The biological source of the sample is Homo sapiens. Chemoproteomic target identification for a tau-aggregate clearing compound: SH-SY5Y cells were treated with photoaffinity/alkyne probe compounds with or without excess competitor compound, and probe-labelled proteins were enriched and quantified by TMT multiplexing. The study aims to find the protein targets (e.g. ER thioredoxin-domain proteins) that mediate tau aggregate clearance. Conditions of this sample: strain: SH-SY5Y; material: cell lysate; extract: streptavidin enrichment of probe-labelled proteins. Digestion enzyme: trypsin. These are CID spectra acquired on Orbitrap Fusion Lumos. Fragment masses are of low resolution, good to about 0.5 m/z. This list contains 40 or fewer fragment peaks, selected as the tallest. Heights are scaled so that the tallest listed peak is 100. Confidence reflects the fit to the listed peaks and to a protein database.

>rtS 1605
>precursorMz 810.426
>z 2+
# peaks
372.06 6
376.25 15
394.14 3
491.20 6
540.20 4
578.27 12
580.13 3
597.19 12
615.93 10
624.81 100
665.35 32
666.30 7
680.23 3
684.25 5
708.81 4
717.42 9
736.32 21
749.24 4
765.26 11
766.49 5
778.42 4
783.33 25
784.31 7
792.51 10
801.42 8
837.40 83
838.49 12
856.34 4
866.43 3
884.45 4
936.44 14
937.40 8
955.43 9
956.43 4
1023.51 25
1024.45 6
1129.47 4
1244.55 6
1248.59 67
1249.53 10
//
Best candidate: VSGQPQSVTASSDK(tmt)
Confidence in the match: high
Could also be: -
Modified residues: a TMT 6/10/11-plex tag on K14
Elemental formula: C64[13C]4H115N18[15N]O26
Intensity explained: 90%
Cleavages seen: 10 of 13
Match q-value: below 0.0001
Protein match: ADP-ribosylation factor GTPase-activating protein 1 (ARFGAP1, Q8N6T3)
Peak assignments: 624.81 -> y10^2+; 837.40 -> y6; 1248.59 -> y10; 665.35 -> y4; 783.33 -> b8; 1023.51 -> y8; 736.32 -> y5; 376.25 -> y1; 936.44 -> y7; 597.19 -> b6; 838.49 -> y6 M+1; 578.27 -> y3; 765.26 -> b8-H2O; 1249.53 -> y10 M+1; 615.93 -> y10-H2O^2+; 955.43 -> b10; 717.42 -> y12^2+; 801.42 -> precursor-H2O^2+; 784.31 -> b8 M+1; 491.20 -> y2; 372.06 -> b4; 1244.55 -> b13; 684.25 -> b7; 856.34 -> a9; 884.45 -> b9; 1129.47 -> b12; 956.43 -> b10 M+1; 580.13 -> b6-NH3; 866.43 -> b9-H2O